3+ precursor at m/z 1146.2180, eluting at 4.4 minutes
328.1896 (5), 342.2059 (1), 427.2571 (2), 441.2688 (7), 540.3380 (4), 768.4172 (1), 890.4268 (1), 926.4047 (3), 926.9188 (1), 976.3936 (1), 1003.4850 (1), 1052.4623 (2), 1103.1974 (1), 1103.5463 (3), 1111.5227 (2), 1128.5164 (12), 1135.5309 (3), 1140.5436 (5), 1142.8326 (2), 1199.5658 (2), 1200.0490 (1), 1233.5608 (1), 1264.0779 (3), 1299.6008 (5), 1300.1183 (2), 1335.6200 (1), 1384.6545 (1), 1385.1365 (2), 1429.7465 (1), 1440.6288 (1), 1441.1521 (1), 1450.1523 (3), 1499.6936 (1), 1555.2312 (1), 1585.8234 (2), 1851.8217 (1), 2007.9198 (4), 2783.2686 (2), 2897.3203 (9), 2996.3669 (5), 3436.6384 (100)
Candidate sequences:
1. VDILVNNAAEQYVRPC[Glutathione]ITEITEQDLER	35%
2. another sequence or form	65%
Marked peaks: 328.19 b3, 342.21 int(DIL), 441.27 b4, 540.34 b5, 768.42 b7, 890.43 y7, 926.40 y13++, 1135.53 y16++, 1140.54 p-NH3+++, 1199.57 y17++, 1264.08 y18++, 1299.60 y19++, 1429.75 b13, 1440.63 y22-NH3++, 1555.23 y24++, 1585.82 b14, 1851.82 y13, 2007.92 y14, 2783.27 y21, 2897.32 y22, 2996.37 y23, 3436.64 p

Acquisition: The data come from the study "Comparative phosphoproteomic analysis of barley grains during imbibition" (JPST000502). Recorded for this sample: organism: Hordeum vulgare; strain: Golden Promise; material: embryo; extract: phosphopeptide enrichment (HAMMOC, titania). Protein cleavage by trypsin. Instrument for these spectra: TripleTOF 5600.